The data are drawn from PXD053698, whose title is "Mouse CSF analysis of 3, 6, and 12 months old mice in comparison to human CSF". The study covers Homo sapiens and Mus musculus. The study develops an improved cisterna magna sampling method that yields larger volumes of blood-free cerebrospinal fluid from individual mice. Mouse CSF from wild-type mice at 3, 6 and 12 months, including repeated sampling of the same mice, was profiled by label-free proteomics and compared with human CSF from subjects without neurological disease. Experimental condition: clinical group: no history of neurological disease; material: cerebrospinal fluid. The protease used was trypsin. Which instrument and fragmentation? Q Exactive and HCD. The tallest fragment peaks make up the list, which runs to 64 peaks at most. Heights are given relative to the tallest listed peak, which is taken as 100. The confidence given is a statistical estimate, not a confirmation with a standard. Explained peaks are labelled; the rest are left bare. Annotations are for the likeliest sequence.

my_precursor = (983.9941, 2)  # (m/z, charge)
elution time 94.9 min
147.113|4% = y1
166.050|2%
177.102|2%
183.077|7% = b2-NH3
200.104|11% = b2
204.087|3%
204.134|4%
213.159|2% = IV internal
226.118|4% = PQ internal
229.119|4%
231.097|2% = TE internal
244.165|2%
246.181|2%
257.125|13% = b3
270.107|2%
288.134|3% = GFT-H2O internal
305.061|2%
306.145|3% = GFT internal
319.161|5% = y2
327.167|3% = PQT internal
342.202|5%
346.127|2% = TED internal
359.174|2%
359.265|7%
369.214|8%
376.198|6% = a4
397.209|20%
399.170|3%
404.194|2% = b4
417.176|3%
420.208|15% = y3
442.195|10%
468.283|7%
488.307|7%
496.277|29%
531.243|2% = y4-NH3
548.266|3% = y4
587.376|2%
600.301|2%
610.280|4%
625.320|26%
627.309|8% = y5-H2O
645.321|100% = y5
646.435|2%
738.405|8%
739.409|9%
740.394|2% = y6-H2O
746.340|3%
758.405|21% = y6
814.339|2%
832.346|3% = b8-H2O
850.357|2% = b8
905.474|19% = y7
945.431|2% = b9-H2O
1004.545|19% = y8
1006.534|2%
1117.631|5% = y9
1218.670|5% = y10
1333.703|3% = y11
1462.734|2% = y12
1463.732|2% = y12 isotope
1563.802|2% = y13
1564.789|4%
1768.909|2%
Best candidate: AQGFTEDTIVFLPQTD[Carbamidomethyl]K
Probability correct: 60%
Alternative assignments: AQGFTEDTIVFLPQTDK[Carbamidomethyl] (15%)
Too few site-determining ions to place the modification firmly.